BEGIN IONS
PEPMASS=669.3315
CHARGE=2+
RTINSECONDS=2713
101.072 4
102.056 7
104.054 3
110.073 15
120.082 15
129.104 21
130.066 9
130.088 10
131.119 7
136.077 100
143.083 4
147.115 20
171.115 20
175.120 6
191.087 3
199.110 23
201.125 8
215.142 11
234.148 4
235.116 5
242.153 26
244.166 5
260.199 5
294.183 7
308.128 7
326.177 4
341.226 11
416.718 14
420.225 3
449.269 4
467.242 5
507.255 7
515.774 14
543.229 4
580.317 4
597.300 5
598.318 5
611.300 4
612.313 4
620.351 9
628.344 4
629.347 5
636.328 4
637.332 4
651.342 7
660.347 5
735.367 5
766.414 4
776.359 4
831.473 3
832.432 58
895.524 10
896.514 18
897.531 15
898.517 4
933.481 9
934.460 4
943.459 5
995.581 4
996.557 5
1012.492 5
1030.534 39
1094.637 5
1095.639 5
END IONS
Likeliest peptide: SGYPTPDISWSK
P(correct): 0.99
Modified residues: none
Formula: C61H88N14O20
Theoretical neutral mass: 1336.6299 Da
Precursor mass error: +13.8 ppm
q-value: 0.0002
Organism: Homo sapiens
Termini: one end was not made by the enzyme
Order not shown by the fragments: S1-G2
Labelled peaks: 136.077 is immonium Y, 832.432 is y7+, 1030.534 is y9+, 199.110 is internal-PT, 129.104 is y1-H2O+, 147.115 is y1+, 171.115 is internal-PT-CO, 416.718 is y7++, 515.774 is y9++, 130.088 is y1-NH3+, 933.481 is y8+, 620.351 is y5+, 201.125 is internal-IS, 308.128 is b3+, 507.255 is y4+, 467.242 is y8++, 597.300 is y10++, 735.367 is y6+, 234.148 is y2+, 326.177 is internal-PDI, 420.225 is y3+

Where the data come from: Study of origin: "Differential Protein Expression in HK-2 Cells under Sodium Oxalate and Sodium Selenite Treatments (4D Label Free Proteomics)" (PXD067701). Derived from Homo sapiens. Experimental condition: strain: HK-2; material: cells; treatment: sodium oxalate. The sample was digested using trypsin. Mass spectrometer Q Exactive, fragmentation HCD.